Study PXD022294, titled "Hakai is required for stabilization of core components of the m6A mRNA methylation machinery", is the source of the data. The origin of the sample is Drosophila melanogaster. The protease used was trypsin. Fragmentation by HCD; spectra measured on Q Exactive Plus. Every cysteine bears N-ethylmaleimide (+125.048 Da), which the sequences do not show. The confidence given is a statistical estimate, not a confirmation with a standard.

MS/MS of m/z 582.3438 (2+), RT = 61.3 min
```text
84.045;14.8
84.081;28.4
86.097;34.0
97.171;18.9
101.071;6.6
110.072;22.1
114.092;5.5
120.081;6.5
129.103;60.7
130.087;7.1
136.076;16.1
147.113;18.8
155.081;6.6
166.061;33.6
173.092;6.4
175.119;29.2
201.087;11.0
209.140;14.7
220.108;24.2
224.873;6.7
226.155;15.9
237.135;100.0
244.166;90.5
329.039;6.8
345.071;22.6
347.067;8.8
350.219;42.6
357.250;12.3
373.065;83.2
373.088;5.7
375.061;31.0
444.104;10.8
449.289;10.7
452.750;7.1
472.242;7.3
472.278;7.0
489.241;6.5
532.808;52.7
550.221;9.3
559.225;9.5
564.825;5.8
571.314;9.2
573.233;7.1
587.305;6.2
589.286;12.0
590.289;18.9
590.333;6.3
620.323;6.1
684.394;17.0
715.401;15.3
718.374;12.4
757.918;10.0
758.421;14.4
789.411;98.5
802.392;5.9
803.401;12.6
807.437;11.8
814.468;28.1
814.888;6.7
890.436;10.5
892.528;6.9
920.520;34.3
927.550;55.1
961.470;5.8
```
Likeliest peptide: VHLVKDDIPK [confident]
Mods: none; Chemical formula: C53H90N14O15; Calculated monoisotopic mass: 1162.6710 Da; Mass error: +1.8 ppm; Matched intensity: 51%; Bonds covered: 9 of 9; Organism: Drosophila melanogaster; Measured neutral mass: 1162.673 Da
Peak assignments:
b2 237.14
y2 244.17
y1-H2O 129.10
y8 927.55
y9(2+) 532.81
b3 350.22
b8 920.52
immonium L/I 86.10
immonium K-NH3 84.08
y7 814.47
immonium H 110.07
y1 147.11
y2-H2O 226.16
y6 715.40
a2 209.14
y3 357.25
b7 807.44
b4 449.29
int KDDI 472.24
y1-NH3 130.09
y4 472.28
a8 892.53
y5 587.31